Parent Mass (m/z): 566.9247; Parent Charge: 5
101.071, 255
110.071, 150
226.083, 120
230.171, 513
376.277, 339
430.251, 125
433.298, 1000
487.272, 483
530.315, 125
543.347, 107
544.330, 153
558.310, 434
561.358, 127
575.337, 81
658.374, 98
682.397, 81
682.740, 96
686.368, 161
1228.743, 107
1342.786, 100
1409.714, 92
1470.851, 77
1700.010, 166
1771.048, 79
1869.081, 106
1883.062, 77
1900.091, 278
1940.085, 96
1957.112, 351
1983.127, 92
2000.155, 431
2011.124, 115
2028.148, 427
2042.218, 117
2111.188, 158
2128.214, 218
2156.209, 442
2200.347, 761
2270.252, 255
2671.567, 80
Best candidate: [TMT6plex]-AEGAQNQGK[TMT6plex]K[TMT6plex]AEGAQNQGK[TMT6plex]
Certainty: 99%
Mods: a TMT 6/10/11-plex tag on the N-terminus, a TMT 6/10/11-plex tag on K9, a TMT 6/10/11-plex tag on K10 and a TMT 6/10/11-plex tag on K19 | Chemical formula: C108[13C]16H208N32[15N]4O38 | Precursor error: +0.1 ppm | Cleavages seen: 13 of 18 | From protein: Ribosome-binding protein 1 (RRBP1, Q9P2E9) | Taxon: Homo sapiens | Measured neutral mass: 2829.587 Da
Annotated peaks:
imm. Q: 101.071
whole tag: 230.171
y1: 376.277
b2: 430.251
y2: 433.298
b3: 487.272
a4: 530.315
y3-H2O: 543.347
y3-NH3: 544.330
b4: 558.310
y3: 561.358
y4-NH3: 658.374
b5: 686.368
y10-H2O: 1470.851
b10: 1700.010
b11: 1771.048
b12-NH3: 1883.062
b12: 1900.091
b13-NH3: 1940.085
b13: 1957.112
a14: 2000.155
b14-NH3: 2011.124
b14: 2028.148
y14-NH3: 2128.214
b15: 2156.209
b16: 2270.252

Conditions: The sample originates from Homo sapiens. Conditions of this sample: strain: iPSC line with NKX2-1 GFP and SFTPC tdTomato reporters; material: iPSC-derived alveolar epithelial type 2 cells; genotype: doxycycline-inducible KRAS G12D in AAVS1; extract: whole proteome; tmt mix: doxycycline vs vehicle. Enzymatic digestion was performed using trypsin. Instrument = Q Exactive HF-X. These are deconvoluted peaks, so an ion of higher charge, the precursor included, can appear at its 1+ m/z.